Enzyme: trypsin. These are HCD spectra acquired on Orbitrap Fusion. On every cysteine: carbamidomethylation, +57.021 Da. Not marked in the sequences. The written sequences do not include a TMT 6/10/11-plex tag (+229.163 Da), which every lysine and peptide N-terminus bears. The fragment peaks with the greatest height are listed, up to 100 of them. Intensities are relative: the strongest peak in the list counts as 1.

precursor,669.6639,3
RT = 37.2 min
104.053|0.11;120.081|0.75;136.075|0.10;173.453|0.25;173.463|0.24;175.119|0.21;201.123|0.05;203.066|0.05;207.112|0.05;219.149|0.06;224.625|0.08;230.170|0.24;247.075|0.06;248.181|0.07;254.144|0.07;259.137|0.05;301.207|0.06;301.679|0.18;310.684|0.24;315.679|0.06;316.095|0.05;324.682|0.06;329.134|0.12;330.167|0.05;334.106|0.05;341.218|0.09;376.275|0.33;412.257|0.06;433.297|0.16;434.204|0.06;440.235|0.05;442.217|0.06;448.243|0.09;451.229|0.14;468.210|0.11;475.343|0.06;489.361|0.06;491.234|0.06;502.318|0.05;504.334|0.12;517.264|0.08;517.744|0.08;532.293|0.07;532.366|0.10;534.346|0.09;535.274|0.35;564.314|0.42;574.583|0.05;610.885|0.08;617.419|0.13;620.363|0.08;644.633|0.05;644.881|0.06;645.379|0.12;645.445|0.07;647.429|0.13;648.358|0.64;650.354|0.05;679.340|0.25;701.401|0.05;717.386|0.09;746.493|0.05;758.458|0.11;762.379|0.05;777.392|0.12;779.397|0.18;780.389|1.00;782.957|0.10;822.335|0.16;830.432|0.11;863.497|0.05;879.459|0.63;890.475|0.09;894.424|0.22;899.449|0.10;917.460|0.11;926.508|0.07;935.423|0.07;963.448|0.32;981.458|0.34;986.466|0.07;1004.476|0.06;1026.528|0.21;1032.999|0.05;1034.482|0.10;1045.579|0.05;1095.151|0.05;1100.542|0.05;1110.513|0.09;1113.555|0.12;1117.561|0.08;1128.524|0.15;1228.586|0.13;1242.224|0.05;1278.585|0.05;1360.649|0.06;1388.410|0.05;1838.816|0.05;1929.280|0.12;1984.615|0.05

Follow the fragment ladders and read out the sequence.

Since the precursor at m/z 669.6639 has charge 3+, its neutral mass is 2005.970 Da.

y series, C-terminal end first, starting from the mass of water plus a proton (19.018):
y1 175.119: +156.101 = R
y3 451.229: +276.110 = a gap that may be E + F (this step gives no order)
y4 564.314: +113.085 = L/I
y5 679.340: +115.026 = D
y6 780.389: +101.049 = T
y7 879.459: +99.070 = V
y8 1026.528: +147.069 = F
y9 1113.555: +87.027 = S
y10 1228.586: +115.031 = maybe D
From the last y ion up to MH+: 778.39 = an unread stretch

We read the b series from the N-terminus, starting from a proton (1.007):
b1 301.207: +300.200 = A with the terminal +229.16
b2 448.243: +147.036 = M(+15.99)
b3 535.274: +87.031 = S
b4 648.358: +113.084 = L/I
b5 779.397: +131.039 = M
b6 894.424: +115.027 = maybe D
b7 981.458: +87.034 = S
b8 1128.524: +147.066 = F

From these steps alone: AM[Oxidation]SLM[gap 115.027]SFVTDL[gap 276.110]R. L stands for leucine or isoleucine, which have the same mass.

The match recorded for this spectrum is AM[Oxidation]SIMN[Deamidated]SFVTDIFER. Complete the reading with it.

N[Deamidated] accounts for the 115.027 gap (calc. 115.027).
FE accounts for the 276.110 gap (calc. 276.111).
Whole peptide: calculated 2005.969 Da, measured 2005.970.

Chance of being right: 99%
Matched peaks: 175.12 = y1, 451.23 = y3, 564.31 = y4, 679.34 = y5, 780.39 = y6, 879.46 = y7, 440.24 = y7++, 1026.53 = y8, 1113.56 = y9, 1228.59 = y10, 301.21 = b1, 448.24 = b2, 535.27 = b3, 648.36 = b4, 779.40 = b5, 894.42 = b6, 981.46 = b7, 1128.52 = b8, 434.20 = y3-NH3, 762.38 = y6-H2O, 517.26 = b3-H2O, 830.43 = b6-CH4SO, 917.46 = b7-CH4SO, 963.45 = b7-H2O, 1110.51 = b8-H2O, 620.36 = a4, 201.12 = int. SI, 203.07 = int. N[Deamidated]S, 247.08 = int. MN[Deamidated], 316.10 = int. MN[Deamidated]S-H2O, 330.17 = int. TDI, 334.11 = int. MN[Deamidated]S, 104.05 = immonium M, 120.08 = immonium F, 230.17 = intact tag